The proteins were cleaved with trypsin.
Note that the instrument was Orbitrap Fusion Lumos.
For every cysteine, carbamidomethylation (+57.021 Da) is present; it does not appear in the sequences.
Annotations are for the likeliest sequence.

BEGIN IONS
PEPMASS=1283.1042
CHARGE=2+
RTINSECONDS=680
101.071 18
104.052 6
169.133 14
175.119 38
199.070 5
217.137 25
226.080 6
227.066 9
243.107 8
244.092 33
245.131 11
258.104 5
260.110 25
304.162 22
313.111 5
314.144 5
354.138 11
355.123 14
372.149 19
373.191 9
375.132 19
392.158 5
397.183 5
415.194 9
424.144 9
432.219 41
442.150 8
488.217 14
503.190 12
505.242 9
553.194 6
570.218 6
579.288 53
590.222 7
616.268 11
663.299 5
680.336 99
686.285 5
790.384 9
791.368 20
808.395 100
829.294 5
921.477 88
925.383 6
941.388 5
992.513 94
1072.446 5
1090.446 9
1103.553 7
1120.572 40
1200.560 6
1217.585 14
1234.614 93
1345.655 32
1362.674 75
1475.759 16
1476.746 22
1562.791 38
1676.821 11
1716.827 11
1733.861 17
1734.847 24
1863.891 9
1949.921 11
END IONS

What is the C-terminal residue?
Arginine, written R.

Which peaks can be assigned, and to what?
| m/z | ion |
|---|---|
| 175.119 | y1+ +R |
| 304.162 | y2+ +E |
| 432.219 | y3+ +Q |
| 579.288 | y4+ +F |
| 680.336 | y5+ +T |
| 808.395 | y6+ +Q |
| 921.477 | y7+ +L |
| 992.513 | y8+ +A |
| 1120.572 | y9+ +Q |
| 1234.614 | y10+ +N |
| 1362.674 | y11+ +Q |
| 1475.759 | y12+ +L |
| 1562.791 | y13+ +S |
| 1676.821 | y14+ +N |
| 1733.861 | y15+ +G |
| 1949.921 | y17+ +SE |
| 245.131 | b2+ +IM |
| 373.191 | b3+ +Q |
| 488.217 | b4+ +D |
| 1090.446 | b10+ |
| 415.194 | y3-NH3+ |
| 790.384 | y6-H2O+ |
| 791.368 | y6-NH3+ |
| 1103.553 | y9-NH3+ |
| 1217.585 | y10-NH3+ |
| 1345.655 | y11-NH3+ |
| 1716.827 | y15-NH3+ |
| 686.285 | b6-NH3+ |
| 217.137 | a2+ |
| 243.107 | int QN |
| 244.092 | int QD |
| 314.144 | int NQA |
| 372.149 | int QDQ |
| 375.132 | int MQD |
| 503.190 | int MQDQ |
| 505.242 | int QTFQ |
| 101.071 | immonium Q |
| 104.052 | immonium M |

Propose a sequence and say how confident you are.
IMQDQSEGNSLQNQALQTFQER
Est. probability: 0.99

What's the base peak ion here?
Peak at m/z 808.395, assigned y6+: the last 6 residues (QTFQER), charge 1+.